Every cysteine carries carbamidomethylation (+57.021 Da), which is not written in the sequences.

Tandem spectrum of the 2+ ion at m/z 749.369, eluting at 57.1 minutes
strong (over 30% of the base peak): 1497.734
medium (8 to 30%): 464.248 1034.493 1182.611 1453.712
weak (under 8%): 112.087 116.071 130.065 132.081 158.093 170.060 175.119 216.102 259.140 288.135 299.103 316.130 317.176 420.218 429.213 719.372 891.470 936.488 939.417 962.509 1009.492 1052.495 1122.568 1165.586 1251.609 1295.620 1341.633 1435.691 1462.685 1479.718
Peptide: WELLQQVDTSTR and a sodium ion in place of a proton (+21.982 Da), position not fixed by the fragments [tentative, 40%]
Annotated peaks: 112.087 [immonium R-17], 158.093 [y1-17], 175.119 [y1], 259.140 [y2-17], 288.135 [a2], 316.130 [b2], 429.213 [b3], 464.248 [y4], 939.417 [y8-17], 1034.493 [b8], 1052.495 [y9-17], 1165.586 [y10-17], 1182.611 [y10], 1497.734 [prec]

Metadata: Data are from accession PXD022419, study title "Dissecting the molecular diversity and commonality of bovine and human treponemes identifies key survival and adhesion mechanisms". Experimental condition: material: cell pellet. The digest was prepared with trypsin. MS/MS acquired on Q Exactive.